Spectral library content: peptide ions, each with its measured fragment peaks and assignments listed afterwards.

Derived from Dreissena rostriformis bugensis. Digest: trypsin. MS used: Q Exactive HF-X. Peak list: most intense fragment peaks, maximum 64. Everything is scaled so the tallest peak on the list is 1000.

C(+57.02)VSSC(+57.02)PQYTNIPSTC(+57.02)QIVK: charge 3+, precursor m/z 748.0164
101.071;46 <imm. Q>
110.071;96
115.086;86
120.081;86
129.102;262 <y_1-H2O>
130.064;47
130.086;54 <y_1-NH3>
133.043;115 <a_1>
136.075;346 <imm. Y>
141.102;61
147.113;113 <y_1>
169.097;52 <internal-VS-H2O>
175.119;132
183.149;57
185.165;62
186.086;122
187.108;69 <internal-VS>
201.123;94
210.025;253
213.966;63
214.118;49
215.084;49
216.098;187 <internal-TN>
226.118;240 <internal-PQ>
228.134;59 <internal-NI>
232.111;416 <a_2>
260.105;174 <b_2>
315.129;87
315.167;51
329.129;46 <b_3-H2O>
347.136;80 <b_3>
354.643;66
379.161;55 <internal-YTN>
389.181;61 <internal-PQY>
410.156;55
410.656;67
451.197;45
466.747;248 <y_8 2+>
472.220;74
501.236;45
574.225;128 <internal-PSTC(+57.02)Q>
576.192;81 <b_5-H2O>
587.247;57
594.198;129 <b_5>
604.271;108 <internal-PQYTN>
687.312;169 <internal-PSTC(+57.02)QI>
704.394;121
717.349;125
718.334;47
730.376;77
786.386;93
819.308;116 <b_7>
831.416;46
835.431;134 <y_7>
893.441;62
932.486;1000 <y_8>
934.475;86
978.472;52
998.541;51
1045.573;54 <y_9>
1066.500;87
1091.500;70
1092.492;98
1159.622;51 <y_10>
Conf.: secure

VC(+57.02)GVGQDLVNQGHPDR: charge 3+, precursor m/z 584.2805
101.071;133 <imm. Q>
110.072;176 <imm. H>
117.102;304
120.081;160
129.102;1000
130.086;80
133.043;90 <imm. C(cam)>
136.076;107
143.118;117
147.113;185
157.097;107
171.113;68
173.129;260
175.119;348 <y_1>
183.150;91
186.088;108
187.144;148
201.124;136
216.135;125
218.060;134
221.129;230
226.119;189
230.078;88
232.111;118 <a_2>
242.150;78
243.080;117
248.161;75
260.106;215 <b_2>
289.133;81 <a_3>
301.113;177 <internal-GQD>
317.128;315 <b_3>
326.244;75
387.198;543 <y_3>
390.209;75
461.247;176
524.258;86 <y_4>
560.319;202
575.786;82 <y_10 2+>
581.277;234 <y_5>
668.327;145 <y_12 2+>
675.343;263
692.316;76 <y_6-NH3>
704.362;68
705.365;177
706.366;306
709.339;144 <y_6>
746.374;386 <y_14 2+>
749.438;136
767.452;171
768.354;110
772.397;71
806.359;67 <y_7-NH3>
823.374;490 <y_7>
857.416;95
874.440;221
918.460;161
919.462;162
922.452;239 <y_8>
923.444;117
952.495;173
953.511;101
1035.529;86 <y_9>
1150.552;119 <y_10>
1151.570;86
Conf.: secure

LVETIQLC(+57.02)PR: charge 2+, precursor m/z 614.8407
100.076;137
101.071;76 <imm. Q>
110.072;384
120.081;291
127.086;82
129.103;309
130.086;96
136.076;297
143.117;76
145.098;211
147.113;154
155.082;133
157.133;94
159.091;91
173.093;127
173.129;240
175.120;410 <y_1>
185.165;349 <a_2>
195.087;98
201.124;256
210.026;386
213.160;169 <b_2>
223.108;562
224.102;78
229.118;75
234.123;80
242.114;123
242.151;143
251.103;286
272.172;101 <y_2>
279.096;92
283.143;76
333.154;87
366.130;769
376.219;80
432.203;103 <y_3>
490.238;79
545.288;109 <y_4>
557.338;112
563.278;82
603.326;272
623.329;84
624.308;79
624.819;122
654.385;373
673.345;231 <y_5>
718.354;140
734.349;75
734.863;110
751.436;1000
786.433;126 <y_6>
817.419;211
834.911;93
887.493;133
901.457;80
916.495;161
917.480;114
988.496;149
1016.522;343 <y_8>
1053.537;72
1054.555;117 <b_9>
1110.573;195
1111.578;198
1125.552;98
Conf.: secure